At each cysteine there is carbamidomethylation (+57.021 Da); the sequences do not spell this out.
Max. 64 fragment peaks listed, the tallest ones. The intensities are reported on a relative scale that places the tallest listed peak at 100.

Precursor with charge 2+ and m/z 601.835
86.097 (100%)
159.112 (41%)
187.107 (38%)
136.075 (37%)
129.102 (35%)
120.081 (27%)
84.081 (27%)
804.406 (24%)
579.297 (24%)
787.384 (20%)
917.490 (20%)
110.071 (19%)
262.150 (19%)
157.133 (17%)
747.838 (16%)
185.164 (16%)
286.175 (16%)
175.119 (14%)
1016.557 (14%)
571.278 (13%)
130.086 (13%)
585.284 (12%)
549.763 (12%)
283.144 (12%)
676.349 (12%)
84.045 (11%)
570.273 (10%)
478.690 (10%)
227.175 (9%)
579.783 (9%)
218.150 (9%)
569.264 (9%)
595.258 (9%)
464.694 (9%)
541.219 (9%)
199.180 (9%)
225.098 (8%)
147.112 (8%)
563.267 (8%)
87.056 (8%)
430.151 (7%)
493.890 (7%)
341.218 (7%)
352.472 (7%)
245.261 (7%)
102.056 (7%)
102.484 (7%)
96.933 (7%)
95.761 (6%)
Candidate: SVVIQLTEDAK
Conf.: 99%
PTMs: none; Theoretical neutral mass: 1201.6554 Da; Share of listed intensity explained: 51%; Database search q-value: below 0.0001; Observed mass: 1201.655 Da; Residues the ladder does not order: S1-V2, T7-D9
Ions assigned: {"y1": 147.112, "y2": 218.150, "y5": 563.267, "y6": 676.349, "y7": 804.406, "y8": 917.490, "y9": 1016.557, "b2": 187.107, "b3": 286.175, "y1-H2O": 129.102, "y1-NH3": 130.086, "y7-NH3": 787.384, "a2": 159.112, "internal VIQ": 341.218, "imm E-H2O": 84.045, "imm K-NH3": 84.081, "imm L/I": 86.097, "imm E": 102.056}

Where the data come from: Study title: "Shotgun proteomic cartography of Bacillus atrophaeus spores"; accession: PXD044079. The sample was taken from Bacillus atrophaeus ATCC 9372. Sample details: strain: ATCC 9372; material: spores; extract: SDS-PAGE single band, trypsin digest. The proteins had been digested by trypsin. Recorded on Q Exactive HF.